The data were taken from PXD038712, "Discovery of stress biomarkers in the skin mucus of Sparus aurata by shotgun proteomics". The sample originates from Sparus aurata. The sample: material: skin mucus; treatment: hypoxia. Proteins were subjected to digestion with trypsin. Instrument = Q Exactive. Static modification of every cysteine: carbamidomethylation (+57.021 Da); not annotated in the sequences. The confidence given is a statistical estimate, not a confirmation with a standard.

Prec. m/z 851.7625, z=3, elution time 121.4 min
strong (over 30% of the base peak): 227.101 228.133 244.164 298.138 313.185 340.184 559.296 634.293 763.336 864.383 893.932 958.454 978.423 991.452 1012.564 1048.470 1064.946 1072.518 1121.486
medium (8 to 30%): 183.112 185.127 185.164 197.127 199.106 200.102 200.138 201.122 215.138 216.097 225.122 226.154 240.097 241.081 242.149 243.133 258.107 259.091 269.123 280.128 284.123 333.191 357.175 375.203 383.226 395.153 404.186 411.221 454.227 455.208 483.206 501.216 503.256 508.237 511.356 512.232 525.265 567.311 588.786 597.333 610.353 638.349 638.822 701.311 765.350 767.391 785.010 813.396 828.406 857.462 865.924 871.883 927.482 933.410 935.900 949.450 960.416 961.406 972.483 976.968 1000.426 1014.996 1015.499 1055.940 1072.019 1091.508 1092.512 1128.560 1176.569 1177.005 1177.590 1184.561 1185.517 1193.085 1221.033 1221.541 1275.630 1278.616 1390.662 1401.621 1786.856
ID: APEINIEGPELDVKGPEGGFEMPK, 90%
PTMs: none
Chemical formula: C113H177N27O38S
Theoretical neutral mass: 2552.2469 Da
Precursor error: +7.4 ppm
Backbone bonds with an ion: 14 of 23
Organism: Sparus aurata
Precursor neutral mass: 2552.266 Da
Order taken from the database: A1-P2, G8-L11, P16-E17, G18-E21, P23-K24
Marked peaks:
244.16 y2 +PK
375.20 y3 +M
765.35 y7
991.45 y9 +PE
1048.47 y10 +G
1176.57 y11 +K
588.79 y11++
1275.63 y12 +V
1390.66 y13 +D
1786.86 y17
893.93 y17++
958.45 y18++ +E
1015.00 y19++ +I
1072.02 y20++ +N
1128.56 y21++ +I
1193.09 y22++ +E
298.14 b3 +APE
411.22 b4 +I
525.27 b5 +N
638.35 b6 +I
767.39 b7 +E
1278.62 b12
226.15 y2-H2O
634.29 y5-NH3
949.45 y18-H2O++
1184.56 y22-NH3++
280.13 b3-H2O
508.24 b5-NH3
383.23 a4
610.35 a6
284.12 internal EGP
340.18 internal PEI
357.18 internal EIN
454.23 internal PEIN
455.21 internal PELD
567.31 internal PEINI
1015.50 y19++ M+1
1072.52 y20++ M+1